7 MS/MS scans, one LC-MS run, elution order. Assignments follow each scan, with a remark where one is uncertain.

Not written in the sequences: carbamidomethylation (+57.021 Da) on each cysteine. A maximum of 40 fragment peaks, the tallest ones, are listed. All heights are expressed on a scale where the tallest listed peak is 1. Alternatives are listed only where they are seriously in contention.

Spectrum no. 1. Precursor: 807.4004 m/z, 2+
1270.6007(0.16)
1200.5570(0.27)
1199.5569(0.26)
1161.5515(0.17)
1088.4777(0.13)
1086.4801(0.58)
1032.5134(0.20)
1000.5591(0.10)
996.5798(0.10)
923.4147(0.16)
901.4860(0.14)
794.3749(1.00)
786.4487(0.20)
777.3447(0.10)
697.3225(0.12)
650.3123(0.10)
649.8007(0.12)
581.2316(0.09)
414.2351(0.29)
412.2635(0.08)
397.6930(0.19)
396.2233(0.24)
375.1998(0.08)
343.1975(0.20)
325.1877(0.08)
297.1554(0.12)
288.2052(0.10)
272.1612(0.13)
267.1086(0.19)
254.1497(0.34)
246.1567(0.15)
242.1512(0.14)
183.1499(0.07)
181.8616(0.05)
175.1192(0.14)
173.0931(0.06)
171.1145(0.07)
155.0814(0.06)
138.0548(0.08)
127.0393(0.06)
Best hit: ATVAAIYEPPQHCR via the M+1 peak (0.99)
What each peak is: 155.0814 = b2-18, 171.1145 = internal-VA, 173.0931 = b2, 175.1192 = y1, 242.1512 = internal-VAA, 254.1497 = b3-18, 272.1612 = b3, 325.1877 = b4-18, 343.1975 = b4, 396.2233 = b5-18, 414.2351 = b5, 697.3225 = y5, 777.3447 = y6-17, 794.3749 = y6, 923.4147 = y7, 1086.4801 = y8, 1199.5569 = y9, 1200.5570 = y9 isotope, 1270.6007 = y10

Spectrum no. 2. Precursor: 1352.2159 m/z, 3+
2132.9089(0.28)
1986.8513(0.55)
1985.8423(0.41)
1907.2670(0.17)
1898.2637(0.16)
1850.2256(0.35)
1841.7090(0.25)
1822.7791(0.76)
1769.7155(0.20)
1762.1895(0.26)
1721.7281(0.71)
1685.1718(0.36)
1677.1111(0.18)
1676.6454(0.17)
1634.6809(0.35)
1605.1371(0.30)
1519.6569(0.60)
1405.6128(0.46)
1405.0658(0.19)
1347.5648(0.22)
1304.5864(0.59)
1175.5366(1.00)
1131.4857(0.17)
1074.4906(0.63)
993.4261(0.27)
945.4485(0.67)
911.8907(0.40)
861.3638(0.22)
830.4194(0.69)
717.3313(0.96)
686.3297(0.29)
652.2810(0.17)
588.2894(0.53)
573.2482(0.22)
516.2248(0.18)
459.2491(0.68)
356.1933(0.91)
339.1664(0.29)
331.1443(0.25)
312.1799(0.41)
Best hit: NQLCGLCGNNDDESTN[+0.9840]EFYTSDNTETEDIEEFHR (0.80); or NQLCGLCGN[+0.9840]NDDESTNEFYTSDNTETEDIEEFHR (0.05)
What each peak is for the first candidate: 312.1799 = y2, 331.1443 = internal-LCG, 339.1664 = b3-17, 356.1933 = b3, 459.2491 = y3, 516.2248 = b4, 573.2482 = b5, 588.2894 = y4, 686.3297 = b6, 717.3313 = y5, 830.4194 = y6, 861.3638 = y14(2+), 911.8907 = y15(2+), 945.4485 = y7, 993.4261 = y16(2+), 1074.4906 = y8, 1131.4857 = b10, 1175.5366 = y9, 1304.5864 = y10, 1347.5648 = y22(2+), 1405.0658 = y23(2+), 1405.6128 = y11, 1519.6569 = y12, 1605.1371 = y27(2+), 1634.6809 = y13, 1676.6454 = y28-17(2+), 1685.1718 = y28(2+), 1721.7281 = y14, 1822.7791 = y15, 1841.7090 = y31-17(2+), 1850.2256 = y31(2+), 1898.2637 = y32-17(2+), 1985.8423 = y16, 1986.8513 = y16 isotope, 2132.9089 = y17

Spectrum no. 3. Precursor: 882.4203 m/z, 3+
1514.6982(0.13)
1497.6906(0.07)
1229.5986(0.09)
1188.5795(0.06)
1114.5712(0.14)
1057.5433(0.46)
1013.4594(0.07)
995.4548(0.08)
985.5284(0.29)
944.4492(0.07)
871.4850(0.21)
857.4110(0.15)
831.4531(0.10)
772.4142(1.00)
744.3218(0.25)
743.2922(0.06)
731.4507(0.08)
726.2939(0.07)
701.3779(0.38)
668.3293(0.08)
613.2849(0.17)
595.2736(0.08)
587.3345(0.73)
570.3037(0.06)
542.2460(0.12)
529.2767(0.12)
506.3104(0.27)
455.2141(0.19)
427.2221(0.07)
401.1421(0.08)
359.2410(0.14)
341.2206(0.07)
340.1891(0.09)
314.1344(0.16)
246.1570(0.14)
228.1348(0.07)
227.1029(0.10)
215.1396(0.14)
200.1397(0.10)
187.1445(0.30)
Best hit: SPELDAMLSSVGGGNDENVANPMLAR via the M+1 peak (0.99)
What each peak is: 227.1029 = internal-PE, 246.1570 = y2, 314.1344 = b3, 340.1891 = internal-PEL, 359.2410 = y3, 427.2221 = b4, 455.2141 = internal-PELD, 542.2460 = b5, 570.3037 = y5-17, 587.3345 = y5, 595.2736 = b6-18, 613.2849 = b6, 701.3779 = y6, 744.3218 = b7, 772.4142 = y7, 857.4110 = b8, 871.4850 = y8, 944.4492 = b9, 985.5284 = y9, 1013.4594 = b10-18, 1114.5712 = y10, 1229.5986 = y11, 1497.6906 = y15-17, 1514.6982 = y15

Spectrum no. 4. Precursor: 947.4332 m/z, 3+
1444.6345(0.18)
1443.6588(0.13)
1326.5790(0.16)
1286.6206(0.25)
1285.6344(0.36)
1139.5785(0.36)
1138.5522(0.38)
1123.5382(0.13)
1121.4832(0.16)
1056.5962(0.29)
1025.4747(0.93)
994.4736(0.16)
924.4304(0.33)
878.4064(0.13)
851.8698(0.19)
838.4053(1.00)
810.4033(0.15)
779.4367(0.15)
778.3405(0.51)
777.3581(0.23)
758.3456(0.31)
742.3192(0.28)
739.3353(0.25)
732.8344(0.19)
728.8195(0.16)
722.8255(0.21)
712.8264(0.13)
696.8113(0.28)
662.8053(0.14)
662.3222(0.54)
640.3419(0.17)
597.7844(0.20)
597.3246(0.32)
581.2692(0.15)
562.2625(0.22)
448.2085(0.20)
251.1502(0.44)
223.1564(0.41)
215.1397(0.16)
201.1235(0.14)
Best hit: HLSEYQHVEAECAFITFDQLMDR via the M+1 peak (0.99)
What each peak is: 201.1235 = internal-LS, 215.1397 = internal-IT, 223.1564 = a2, 251.1502 = b2, 448.2085 = b7(2+), 562.2625 = b9(2+), 597.7844 = b10(2+), 662.3222 = y5, 742.3192 = b12(2+), 758.3456 = b6, 777.3581 = y6, 924.4304 = y7, 994.4736 = b8, 1025.4747 = y8, 1123.5382 = b9, 1138.5522 = y9, 1285.6344 = y10

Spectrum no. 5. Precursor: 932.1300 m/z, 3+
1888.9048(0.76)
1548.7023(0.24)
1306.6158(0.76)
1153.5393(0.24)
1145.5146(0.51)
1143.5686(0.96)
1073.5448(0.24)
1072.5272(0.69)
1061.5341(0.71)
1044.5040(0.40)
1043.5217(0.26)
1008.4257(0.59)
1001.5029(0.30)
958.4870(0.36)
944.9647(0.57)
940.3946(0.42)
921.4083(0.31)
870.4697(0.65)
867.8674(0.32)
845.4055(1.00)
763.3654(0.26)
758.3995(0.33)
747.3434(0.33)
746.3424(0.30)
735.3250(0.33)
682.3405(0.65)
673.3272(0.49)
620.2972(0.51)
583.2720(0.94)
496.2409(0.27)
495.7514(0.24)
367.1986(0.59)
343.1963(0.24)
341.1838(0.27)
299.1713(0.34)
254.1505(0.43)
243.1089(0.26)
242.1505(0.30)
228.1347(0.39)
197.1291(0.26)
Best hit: QLTYQELNALANQYANLYVSEGYK via the M+1 peak (0.80); or QLTYQELNALAN[+0.9840]QYANLYVSEGYK (0.15)
What each peak is for the first candidate: 228.1347 = internal-LN, 242.1505 = b2, 243.1089 = internal-NQ, 299.1713 = internal-LNA, 343.1963 = b3, 367.1986 = y3, 496.2409 = y4, 583.2720 = y5, 682.3405 = y6, 746.3424 = b6-17, 747.3434 = b6-17 isotope, 763.3654 = b6, 845.4055 = y7, 958.4870 = y8, 1043.5217 = b9-18, 1044.5040 = b9-17, 1061.5341 = b9, 1072.5272 = y9, 1143.5686 = y10, 1306.6158 = y11

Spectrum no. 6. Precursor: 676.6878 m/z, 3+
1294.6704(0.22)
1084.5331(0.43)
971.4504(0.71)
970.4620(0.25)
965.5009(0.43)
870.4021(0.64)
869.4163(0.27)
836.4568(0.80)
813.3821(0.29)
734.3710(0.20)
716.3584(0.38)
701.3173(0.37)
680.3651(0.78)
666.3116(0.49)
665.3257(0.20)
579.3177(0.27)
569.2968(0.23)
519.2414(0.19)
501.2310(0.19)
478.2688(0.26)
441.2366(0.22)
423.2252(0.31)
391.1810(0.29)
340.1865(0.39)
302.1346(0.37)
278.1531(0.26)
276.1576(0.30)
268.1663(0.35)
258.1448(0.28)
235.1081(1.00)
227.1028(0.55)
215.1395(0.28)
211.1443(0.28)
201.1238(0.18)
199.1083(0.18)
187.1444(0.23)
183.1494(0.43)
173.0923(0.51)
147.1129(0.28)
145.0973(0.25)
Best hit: ATITAEFPILTGFFQN[+0.9840]EK (0.98)
What each peak is: 145.0973 = a2, 147.1129 = y1, 173.0923 = b2, 183.1494 = internal-PI-28, 187.1444 = internal-TI-28, 211.1443 = internal-PI, 215.1395 = internal-TI, 258.1448 = y2-18, 268.1663 = b3-18, 276.1576 = y2, 302.1346 = internal-TAE, 391.1810 = y3, 501.2310 = y4-18, 519.2414 = y4, 569.2968 = b6-18, 666.3116 = y5, 716.3584 = b7-18, 734.3710 = b7, 813.3821 = y6, 870.4021 = y7, 971.4504 = y8, 1084.5331 = y9, 1294.6704 = y11

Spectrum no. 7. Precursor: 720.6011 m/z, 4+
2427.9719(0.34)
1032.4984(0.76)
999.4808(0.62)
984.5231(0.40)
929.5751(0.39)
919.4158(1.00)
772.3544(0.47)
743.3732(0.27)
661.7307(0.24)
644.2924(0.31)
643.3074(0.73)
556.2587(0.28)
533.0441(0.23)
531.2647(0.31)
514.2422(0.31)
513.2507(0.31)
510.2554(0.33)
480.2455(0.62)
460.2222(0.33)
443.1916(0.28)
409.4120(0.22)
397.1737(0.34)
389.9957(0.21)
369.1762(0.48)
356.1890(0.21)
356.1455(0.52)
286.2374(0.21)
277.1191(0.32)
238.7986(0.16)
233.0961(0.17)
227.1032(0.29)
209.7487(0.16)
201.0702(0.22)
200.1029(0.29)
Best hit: QTMVAMSQTPEESLLAQLFEYGFEK via the M+2 peak (0.90)
What each peak is: 200.1029 = internal-AQ, 227.1032 = internal-PE, 233.0961 = internal-TM, 277.1191 = internal-FE, 356.1455 = internal-PEE, 443.1916 = b4-17, 460.2222 = b4, 480.2455 = y4, 513.2507 = b5-18, 514.2422 = b5-17, 531.2647 = b5, 556.2587 = internal-PEESL, 643.3074 = y5, 644.2924 = b6-18, 772.3544 = y6, 919.4158 = y7, 1032.4984 = y8

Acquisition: The runs appear to be proteomic (1 µg total) injections of what may be sand samples, possibly extracted with acetic acid. They fall into two groups (e1 and e2) with three runs each. The sample was digested using trypsin. Precursors were fragmented using HCD.